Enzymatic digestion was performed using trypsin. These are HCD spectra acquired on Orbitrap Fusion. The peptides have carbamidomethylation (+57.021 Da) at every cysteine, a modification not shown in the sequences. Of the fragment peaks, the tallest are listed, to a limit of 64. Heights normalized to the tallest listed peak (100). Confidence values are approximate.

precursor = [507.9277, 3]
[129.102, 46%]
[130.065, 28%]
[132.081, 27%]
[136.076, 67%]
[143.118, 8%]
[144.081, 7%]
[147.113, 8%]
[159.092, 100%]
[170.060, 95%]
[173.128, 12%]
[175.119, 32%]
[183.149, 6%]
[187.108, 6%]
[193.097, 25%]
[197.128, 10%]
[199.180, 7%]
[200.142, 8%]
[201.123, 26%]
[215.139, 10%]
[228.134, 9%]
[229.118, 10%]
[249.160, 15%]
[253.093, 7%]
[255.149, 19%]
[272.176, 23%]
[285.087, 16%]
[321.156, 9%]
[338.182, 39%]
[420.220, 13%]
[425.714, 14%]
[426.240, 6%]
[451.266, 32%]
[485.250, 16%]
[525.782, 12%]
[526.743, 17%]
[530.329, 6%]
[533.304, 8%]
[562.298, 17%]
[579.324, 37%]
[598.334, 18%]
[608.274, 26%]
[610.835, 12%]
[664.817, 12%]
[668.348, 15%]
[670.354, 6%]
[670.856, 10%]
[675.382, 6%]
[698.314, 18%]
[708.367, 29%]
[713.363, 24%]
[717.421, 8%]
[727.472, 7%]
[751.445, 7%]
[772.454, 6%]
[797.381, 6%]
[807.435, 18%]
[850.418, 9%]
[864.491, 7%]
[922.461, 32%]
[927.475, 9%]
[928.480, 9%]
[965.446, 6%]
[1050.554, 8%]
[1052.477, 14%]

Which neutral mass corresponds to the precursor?
By the relation M = (m/z − 1.00728) × 3, M is 1520.761 Da.

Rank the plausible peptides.
- WDGLKDVEQIYR [near certain, 99%]

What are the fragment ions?
175.12 [y1], 338.18 [y2], 451.27 [y3], 579.32 [y4], 708.37 [y5], 807.44 [y6], 922.46 [y7], 1050.55 [y8], 525.78 [y8++], 610.84 [y10++], 668.35 [y11++], 321.16 [y2-NH3], 562.30 [y4-NH3], 698.31 [b6-NH3], 797.38 [b7-NH3], 201.12 [int VE-CO], 229.12 [int VE], 136.08 [Y immonium], 159.09 [W immonium]

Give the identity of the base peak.
Identity of m/z 159.092: W immonium - the immonium ion of tryptophan.

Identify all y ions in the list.
y1, y2, y3, y4, y5, y6, y7, y8, y10 and y11.